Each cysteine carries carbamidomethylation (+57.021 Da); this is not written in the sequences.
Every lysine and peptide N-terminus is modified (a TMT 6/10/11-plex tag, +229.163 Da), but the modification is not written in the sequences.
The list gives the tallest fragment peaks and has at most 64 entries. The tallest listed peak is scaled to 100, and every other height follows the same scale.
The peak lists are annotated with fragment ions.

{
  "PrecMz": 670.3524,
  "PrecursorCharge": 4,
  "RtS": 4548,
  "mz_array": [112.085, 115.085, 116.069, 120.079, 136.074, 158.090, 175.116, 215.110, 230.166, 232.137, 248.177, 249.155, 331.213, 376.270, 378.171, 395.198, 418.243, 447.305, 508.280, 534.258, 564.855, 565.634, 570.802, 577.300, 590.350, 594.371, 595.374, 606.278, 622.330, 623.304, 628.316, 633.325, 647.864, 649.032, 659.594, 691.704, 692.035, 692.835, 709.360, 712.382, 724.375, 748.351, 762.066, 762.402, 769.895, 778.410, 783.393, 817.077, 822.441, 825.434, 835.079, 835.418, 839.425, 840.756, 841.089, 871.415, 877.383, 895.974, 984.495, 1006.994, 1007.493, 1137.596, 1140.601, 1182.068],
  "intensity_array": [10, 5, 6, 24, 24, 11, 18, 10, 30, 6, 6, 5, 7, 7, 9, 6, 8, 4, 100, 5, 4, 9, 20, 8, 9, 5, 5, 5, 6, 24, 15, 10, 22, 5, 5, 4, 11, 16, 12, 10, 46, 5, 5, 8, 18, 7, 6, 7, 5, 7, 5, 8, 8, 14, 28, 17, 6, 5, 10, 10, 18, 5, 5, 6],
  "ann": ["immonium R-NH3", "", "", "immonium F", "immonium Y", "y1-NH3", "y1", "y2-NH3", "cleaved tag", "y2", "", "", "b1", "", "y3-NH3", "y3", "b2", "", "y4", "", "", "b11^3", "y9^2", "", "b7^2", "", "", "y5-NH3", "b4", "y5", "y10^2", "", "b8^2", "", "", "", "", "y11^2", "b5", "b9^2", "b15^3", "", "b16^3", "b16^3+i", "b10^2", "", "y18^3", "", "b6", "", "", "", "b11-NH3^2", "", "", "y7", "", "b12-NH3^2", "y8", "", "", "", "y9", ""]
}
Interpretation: TSFGSLKDEDRIFTN(+0.98)LYGR
Confidence: confident
Alternatives: n/a
Mods: deamidation on N15
Molecular formula: C114[13C]8H190N28[15N]2O37
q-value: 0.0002
Measured neutral mass: 2677.380 Da

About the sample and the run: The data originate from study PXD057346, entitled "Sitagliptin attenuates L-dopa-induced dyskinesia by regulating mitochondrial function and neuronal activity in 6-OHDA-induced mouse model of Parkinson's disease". Taxonomy: Mus musculus. The digestion used trypsin. Fragmentation by HCD; spectra measured on Orbitrap Exploris 240.